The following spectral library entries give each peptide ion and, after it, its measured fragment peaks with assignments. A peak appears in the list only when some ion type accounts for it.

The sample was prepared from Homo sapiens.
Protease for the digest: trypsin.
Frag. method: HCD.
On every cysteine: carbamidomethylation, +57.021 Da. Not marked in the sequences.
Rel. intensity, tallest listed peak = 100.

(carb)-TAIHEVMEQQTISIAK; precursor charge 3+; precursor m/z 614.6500
```
129.102;8 y1-H2O
130.086;4 y1-NH3
145.061;4 b1
147.113;10 y1
187.144;4 int(TI-CO)
201.123;16 y2-NH3
215.139;9 int(TI)
218.149;22 y2
229.120;4 int(EV)
240.097;22 int(EQ-H2O)
258.107;7 int(EQ)
261.091;7 int(ME)
267.109;6 int(HE)
331.232;9 y3
347.680;5 b6²⁺
371.725;8 y7-H2O²⁺
413.200;4 b7²⁺
418.265;41 y4
435.755;6 y8-H2O²⁺
451.228;7 int(AIHE)
466.243;7 b4
505.263;6 y13³⁺
531.351;23 y5
595.283;69 b5
632.396;61 y6
694.351;100 b6
743.436;25 y7-NH3
748.883;5 y13-NH3²⁺
760.459;30 y7
825.386;41 b7
871.487;7 y8-NH3
888.521;6 y8
954.423;39 b8
```
Chance of being right: 99%

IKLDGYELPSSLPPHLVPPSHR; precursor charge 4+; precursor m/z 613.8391
```
102.056;11 imm. E
110.072;21 imm. H
136.076;39 imm. Y
157.097;11 int(PS-CO)
173.129;8 int(SL-CO)
175.119;24 y1
185.092;10 int(PS)
197.129;9 int(VP)
201.124;13 int(SL)
215.139;8 int(EL-CO)
229.119;6 int(LD)
243.134;6 int(EL)
251.151;6 int(HL)
254.114;9 int(PSS-H2O)
272.124;7 int(PSS)
297.162;19 y5²⁺
357.213;8 int(KLD)
385.209;8 int(LPSS)
445.256;6 int(LPPH)
471.767;17 y8²⁺
507.617;20 y14³⁺
544.325;14 int(PPHLV)
568.820;88 y10²⁺
593.316;100 y5
668.876;7 y12²⁺
690.385;10 b6
692.386;24 y6
712.395;19 y13²⁺
760.920;56 y14²⁺
805.468;12 y7
819.425;53 b7
932.510;24 b8
1039.580;18 y9
1136.632;24 y10
```
Chance of being right: 98%

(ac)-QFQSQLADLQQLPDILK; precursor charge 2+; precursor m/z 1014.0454
```
101.071;22 imm. Q
120.080;17 imm. F
129.102;15 y1-H2O
143.082;7 a1
147.112;7 y1
213.087;29 int(PD)
216.098;8 int(QS)
242.150;7 int(QL)
257.123;6 int(QQ)
260.199;14 y2
276.134;5 int(FQ)
290.150;8 a2
300.132;26 b2-H2O
318.145;20 b2
326.172;36 int(LPD)
329.182;6 int(SQL)
357.176;5 int(DLQ)
373.282;7 y3
429.176;6 b3-NH3
439.255;5 int(LPDI)
446.204;21 b3
515.229;15 b4-H2O
516.210;7 b4-NH3
533.240;5 b4
585.360;100 y5
643.284;5 b5-H2O
698.441;21 y6
757.354;6 b6-NH3
774.375;5 b6
809.485;5 y7-NH3
1182.674;9 y10
1253.704;15 y11
1254.715;16 y11 iso1
```
Chance of being right: 99%